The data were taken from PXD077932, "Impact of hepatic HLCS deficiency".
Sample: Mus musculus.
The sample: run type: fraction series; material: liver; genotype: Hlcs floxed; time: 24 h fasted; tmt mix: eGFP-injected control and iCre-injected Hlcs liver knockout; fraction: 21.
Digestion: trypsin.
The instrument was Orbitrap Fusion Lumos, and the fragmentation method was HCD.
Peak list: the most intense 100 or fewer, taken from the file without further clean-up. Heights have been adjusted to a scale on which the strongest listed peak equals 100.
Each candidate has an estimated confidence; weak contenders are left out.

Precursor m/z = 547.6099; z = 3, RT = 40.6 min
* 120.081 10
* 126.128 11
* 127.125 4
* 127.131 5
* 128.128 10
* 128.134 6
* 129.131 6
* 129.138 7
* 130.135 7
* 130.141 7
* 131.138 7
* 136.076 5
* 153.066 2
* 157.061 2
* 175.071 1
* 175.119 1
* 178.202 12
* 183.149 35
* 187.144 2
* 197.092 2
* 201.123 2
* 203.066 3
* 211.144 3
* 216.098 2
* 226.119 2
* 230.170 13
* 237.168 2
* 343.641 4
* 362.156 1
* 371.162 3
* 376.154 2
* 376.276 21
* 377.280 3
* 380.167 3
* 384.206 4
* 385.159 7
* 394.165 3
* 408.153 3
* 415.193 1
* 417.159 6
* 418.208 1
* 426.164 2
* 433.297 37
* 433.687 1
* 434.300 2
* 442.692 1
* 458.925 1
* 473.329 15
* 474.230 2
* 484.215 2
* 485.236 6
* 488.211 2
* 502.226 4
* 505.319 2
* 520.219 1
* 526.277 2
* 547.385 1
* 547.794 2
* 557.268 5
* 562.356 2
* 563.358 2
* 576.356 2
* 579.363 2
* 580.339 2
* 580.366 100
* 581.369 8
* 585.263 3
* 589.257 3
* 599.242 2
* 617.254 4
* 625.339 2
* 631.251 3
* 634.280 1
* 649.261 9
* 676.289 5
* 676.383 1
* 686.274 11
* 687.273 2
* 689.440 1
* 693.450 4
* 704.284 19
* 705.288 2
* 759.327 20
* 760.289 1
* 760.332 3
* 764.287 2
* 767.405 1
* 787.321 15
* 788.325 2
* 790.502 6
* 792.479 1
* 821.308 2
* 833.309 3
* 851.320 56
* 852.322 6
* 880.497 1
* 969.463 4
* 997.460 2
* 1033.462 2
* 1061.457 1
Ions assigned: 376.276 y1 +K[+229.1629] | 433.297 y2 +G | 580.366 y3 +F | 693.450 y4 +I | 790.502 y5 +P | 203.066 b2 +SD | 488.211 b4 +ER | 617.254 b5 +E | 704.284 b6 +S | 851.320 b7 +M[+15.9949] | 426.164 b7^2 | 1061.457 b9 +PI | 562.356 y3-18 | 599.242 b5-18 | 686.274 b6-18 | 343.641 b6-18^2 | 787.321 b7-64 | 833.309 b7-18 | 417.159 b7-18^2 | 997.460 b9-64 | 175.071 a2 | 589.257 a5 | 676.289 a6 | 1033.462 a9 | 526.277 prec-64^3 | 183.149 internal PI-28 | 211.144 internal PI | 415.193 internal ERE | 502.226 internal ERES | 520.219 internal RESM[+15.9949] | 120.081 imm F | 230.170 intact tag | 126.128 reporter | 127.125 reporter | 127.131 reporter | 128.128 reporter | 128.134 reporter | 129.131 reporter | 129.138 reporter | 130.135 reporter | 130.141 reporter | 131.138 reporter | 377.280 y1 iso1 | 434.300 y2 iso1 | 581.369 y3 iso1 | 687.273 b6-18 iso1 | 705.288 b6 iso1 | 788.325 b7-64 iso1 | 852.322 b7 iso1
Hits:
* SDERESM[+15.9949]PIFGK[+229.1629], 99%
PTMs: oxidation on M7 and a TMT 6/10/11-plex tag on K12
Elemental formula: C67[13C]4H114N17[15N]O24S
Calculated monoisotopic mass: 1639.8079 Da
Error: +0.0 ppm
Matched intensity: 74%
Backbone bonds with an ion: 9 of 11
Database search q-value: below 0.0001
From protein: Cell surface hyaluronidase (Cemip2, Q5FWI3)
Organism: Mus musculus
Residues the ladder does not order: S1-D2, E3-R4